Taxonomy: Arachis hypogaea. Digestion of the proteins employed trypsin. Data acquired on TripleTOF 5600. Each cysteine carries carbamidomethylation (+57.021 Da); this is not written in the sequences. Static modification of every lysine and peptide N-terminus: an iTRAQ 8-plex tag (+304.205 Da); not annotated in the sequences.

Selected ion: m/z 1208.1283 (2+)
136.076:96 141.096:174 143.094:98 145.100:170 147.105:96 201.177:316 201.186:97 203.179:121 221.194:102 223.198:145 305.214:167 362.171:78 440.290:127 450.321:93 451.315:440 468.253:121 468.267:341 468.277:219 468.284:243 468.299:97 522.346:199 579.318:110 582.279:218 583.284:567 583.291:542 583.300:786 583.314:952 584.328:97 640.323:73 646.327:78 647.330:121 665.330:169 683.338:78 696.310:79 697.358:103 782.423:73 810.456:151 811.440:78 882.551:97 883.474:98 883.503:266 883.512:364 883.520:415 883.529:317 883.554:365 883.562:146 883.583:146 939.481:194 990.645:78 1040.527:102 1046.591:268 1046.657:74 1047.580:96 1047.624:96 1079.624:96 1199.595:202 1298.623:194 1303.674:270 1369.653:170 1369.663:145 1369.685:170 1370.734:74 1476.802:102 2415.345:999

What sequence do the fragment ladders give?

Precursor neutral mass is 2414.242 Da (m/z 1208.1283, charge state 2+).

With water plus a proton (19.018) as the starting point, the y ladder from the C-terminus reads:
y1 451.315: +432.297 = K(+304.21)
y2 522.346: +71.031 = A
y? 883.520: +361.174 = unidentified residues
y? 1046.591: +163.071 = Y
Whole peptide (MH+) minus the last y ion: 1368.66 = unidentified residues

Series: b; read from: N-terminus; start: a proton (1.007):
b1 468.277: +467.270 = Y with the terminal +304.21
b2 583.300: +115.023 = perhaps D
b3 640.323: +57.023 = G
b4 697.358: +57.035 = G
b6 939.481: +242.123 = a mass that would fit E + L/I
b7 1040.527: +101.046 = T
b9 1298.623: +258.096 = perhaps E + E
b10 1369.653: +71.030 = A

These singly charged ions give only part of the sequence: Y(115.023 Da)GG(242.123 Da)T(258.096 Da)AY(361.174 Da)AK.

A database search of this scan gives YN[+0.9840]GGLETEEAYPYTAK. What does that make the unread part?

Gap 115.023 -> N[+0.9840] (115.027)
Gap 242.123 -> LE (242.127)
Gap 258.096 -> EE (258.085)
Gap 361.174 -> PYT (361.164)
Whole peptide: calculated 2414.210 Da, measured 2414.242.

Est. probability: 0.99
Peaks accounted for:
136.076 → imm(Y)
305.214 → tag ion
362.171 → internal PYT
440.290 → a(1)
451.315 → y(1)
468.277 → b(1)
522.346 → y(2)
583.300 → b(2)
640.323 → b(3)
697.358 → b(4)
883.520 → y(5)
939.481 → b(6)
1040.527 → b(7)
1046.591 → y(6)
1199.595 → prec-NH3^2
1298.623 → b(9)
1369.653 → b(10)